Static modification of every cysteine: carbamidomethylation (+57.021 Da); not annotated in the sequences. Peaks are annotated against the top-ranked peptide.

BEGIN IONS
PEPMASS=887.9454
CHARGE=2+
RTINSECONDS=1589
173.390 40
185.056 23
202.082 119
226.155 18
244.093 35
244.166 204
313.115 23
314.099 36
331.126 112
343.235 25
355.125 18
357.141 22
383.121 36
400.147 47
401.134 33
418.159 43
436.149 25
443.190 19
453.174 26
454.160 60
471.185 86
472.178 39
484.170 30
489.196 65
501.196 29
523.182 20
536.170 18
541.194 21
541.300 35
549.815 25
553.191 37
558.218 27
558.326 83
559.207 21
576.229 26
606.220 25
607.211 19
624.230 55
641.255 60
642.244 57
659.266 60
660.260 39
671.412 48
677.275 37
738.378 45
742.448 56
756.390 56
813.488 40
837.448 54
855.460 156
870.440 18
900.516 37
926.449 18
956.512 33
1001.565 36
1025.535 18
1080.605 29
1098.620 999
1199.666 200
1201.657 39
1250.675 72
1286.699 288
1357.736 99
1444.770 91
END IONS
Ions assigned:
244.166	y2
343.235	y3
558.326	y6
671.412	y7
742.448	y8
813.488	y9
900.516	y10
1001.565	y11
1098.620	y12
549.815	y12^2+
1199.666	y13
1286.699	y14
1357.736	y15
1444.770	y16
202.082	b2
331.126	b3
418.159	b4
489.196	b5
576.229	b6
677.275	b7
226.155	y2-H2O
541.300	y6-NH3
1080.605	y12-H2O
185.056	b2-NH3
313.115	b3-H2O
314.099	b3-NH3
400.147	b4-H2O
401.134	b4-NH3
471.185	b5-H2O
558.218	b6-H2O
559.207	b6-NH3
659.266	b7-H2O
244.093	int NQ(deam)
Interpretation: SNQ(deam)SASTPTSAALGSAVPK
Certainty: 0.90
Other candidates: SN(deam)QSASTPTSAALGSAVPK 0.10
Same sequence; the site is what is uncertain.
Mods: deamidation on Q3
Chemical formula: C73H123N21O30
Theoretical neutral mass: 1773.8745 Da
Error: +1.0 ppm
Intensity explained: 72%
Bonds covered: 14 of 18
Protein match: DUF929 domain-containing protein (FEAC_12650, A0A0D8FV04)
Organism: Ferrimicrobium acidiphilum
Observed mass: 1773.876 Da

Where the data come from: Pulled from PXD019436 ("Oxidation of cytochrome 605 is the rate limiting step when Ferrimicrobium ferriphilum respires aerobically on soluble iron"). In terms of species, the sample is from Ferrimicrobium acidiphilum DSM 19497. Conditions of this sample: run type: fraction series; strain: DSM 19497; material: cells; fraction: basic reverse phase fraction 06. The digest was prepared with trypsin. Mass spectrometer: Orbitrap Fusion. Fragmentation method: HCD.